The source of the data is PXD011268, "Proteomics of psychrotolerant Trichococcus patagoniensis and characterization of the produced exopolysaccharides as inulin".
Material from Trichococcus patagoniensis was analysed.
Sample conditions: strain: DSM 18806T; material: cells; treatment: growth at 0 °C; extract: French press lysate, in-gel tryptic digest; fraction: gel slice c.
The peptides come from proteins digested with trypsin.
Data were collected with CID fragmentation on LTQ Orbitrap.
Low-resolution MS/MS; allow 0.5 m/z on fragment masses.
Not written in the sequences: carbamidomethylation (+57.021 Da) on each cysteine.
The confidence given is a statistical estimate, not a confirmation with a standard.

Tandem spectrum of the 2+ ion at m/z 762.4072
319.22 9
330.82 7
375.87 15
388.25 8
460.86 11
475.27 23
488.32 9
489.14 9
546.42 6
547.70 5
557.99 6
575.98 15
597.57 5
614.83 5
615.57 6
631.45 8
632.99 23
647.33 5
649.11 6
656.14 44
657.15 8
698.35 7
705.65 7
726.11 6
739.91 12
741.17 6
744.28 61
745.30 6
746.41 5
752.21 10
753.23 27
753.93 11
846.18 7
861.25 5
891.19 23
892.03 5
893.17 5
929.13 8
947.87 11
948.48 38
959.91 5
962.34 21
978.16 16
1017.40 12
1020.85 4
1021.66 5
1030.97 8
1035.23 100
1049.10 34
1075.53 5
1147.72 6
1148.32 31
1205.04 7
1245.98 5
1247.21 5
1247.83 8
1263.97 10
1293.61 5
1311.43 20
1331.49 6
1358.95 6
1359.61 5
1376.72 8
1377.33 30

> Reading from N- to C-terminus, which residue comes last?
Lysine, symbol K.

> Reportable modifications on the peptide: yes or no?
No modifications to list.

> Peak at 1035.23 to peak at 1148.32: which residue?
A gap of 113.09 fits leucine or isoleucine (L/I), residue mass 113.08.

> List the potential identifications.
- VLYISGEESASQIK (prob. 0.99)

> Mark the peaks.
- b3, 375.87
- y4, 475.27
- b4, 489.14
- b5-H2O, 557.99
- b5, 575.98
- y6 or b6, 632.99
- y12(2+), 656.14
- parent-H2O(2+), 753.23
- y8 or b8, 891.19
- y9, 948.48
- b9, 978.16
- y10, 1035.23
- b10, 1049.10
- y11, 1148.32
- y12, 1311.43
- b13-H2O, 1359.61
- b13, 1377.33

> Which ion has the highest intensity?
At m/z 1035.23: y10, corresponding to the last 10 residues (SGEESASQIK), charge 1+.